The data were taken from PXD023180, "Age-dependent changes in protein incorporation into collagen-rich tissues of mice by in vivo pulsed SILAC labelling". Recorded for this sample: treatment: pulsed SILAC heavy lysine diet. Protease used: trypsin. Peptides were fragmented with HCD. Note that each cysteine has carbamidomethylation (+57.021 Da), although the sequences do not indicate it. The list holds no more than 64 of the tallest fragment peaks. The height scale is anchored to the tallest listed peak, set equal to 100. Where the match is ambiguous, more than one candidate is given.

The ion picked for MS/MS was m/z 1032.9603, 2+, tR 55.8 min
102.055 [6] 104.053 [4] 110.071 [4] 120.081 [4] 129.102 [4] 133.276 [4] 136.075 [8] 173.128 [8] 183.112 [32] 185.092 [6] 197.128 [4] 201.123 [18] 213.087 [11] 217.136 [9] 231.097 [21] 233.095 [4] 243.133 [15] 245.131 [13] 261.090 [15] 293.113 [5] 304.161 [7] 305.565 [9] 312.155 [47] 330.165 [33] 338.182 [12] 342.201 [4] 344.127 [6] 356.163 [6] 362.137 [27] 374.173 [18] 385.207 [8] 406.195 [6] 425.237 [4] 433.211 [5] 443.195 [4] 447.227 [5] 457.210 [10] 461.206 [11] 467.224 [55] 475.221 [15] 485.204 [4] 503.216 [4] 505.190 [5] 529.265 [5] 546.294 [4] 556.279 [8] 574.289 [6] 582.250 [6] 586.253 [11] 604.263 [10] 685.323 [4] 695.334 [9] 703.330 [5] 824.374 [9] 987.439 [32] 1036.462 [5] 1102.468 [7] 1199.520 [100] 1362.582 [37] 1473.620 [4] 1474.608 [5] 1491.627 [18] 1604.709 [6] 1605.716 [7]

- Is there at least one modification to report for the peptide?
  Modifications to report: none.

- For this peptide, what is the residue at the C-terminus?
  Tyrosine, i.e. Y.

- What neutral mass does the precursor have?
  With 1.00728 as the proton mass, (m/z − 1.00728) × 2 = 2063.906 Da.

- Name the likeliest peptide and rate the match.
  - VTEMLEYPDYELDERY, 0.99

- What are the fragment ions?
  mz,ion
102.055,imm E
104.053,imm M
136.075,imm Y
173.128,a2
183.112,b2-H2O
185.092,int(PD-CO)
201.123,b2
213.087,int(PD)
217.136,int(ML-CO)
231.097,int(TE)
233.095,int(EM-CO)
243.133,int(LE)
245.131,int(ML)
261.090,int(EM)
293.113,int(EY)
312.155,b3-H2O
330.165,b3
338.182,y2
344.127,int(TEM-H2O)
356.163,int(EML-H2O)
362.137,int(TEM)
374.173,int(EML)
406.195,int(LEY)
433.211,a4
443.195,b4-H2O
461.206,b4
467.224,y3
475.221,int(TEML)
503.216,int(EMLE)
505.190,int(EYPD)
546.294,a5
556.279,b5-H2O
574.289,b5
582.250,y4
685.323,b6-H2O
695.334,y5
703.330,b6
824.374,y6
987.439,y7
1102.468,y8
1199.520,y9
1362.582,y10
1473.620,y11-H2O
1474.608,y11-NH3
1491.627,y11
1604.709,y12
1605.716,y12 isotope

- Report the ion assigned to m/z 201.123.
  The ion observed at m/z 201.123 is b2. It represents the first 2 residues (VT), charge 1+.

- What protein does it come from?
  Titin (Ttn, A2ASS6), residues 31916 to 31931.

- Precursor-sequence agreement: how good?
  Error in ppm: +1.3 (calculated m/z 1032.9590).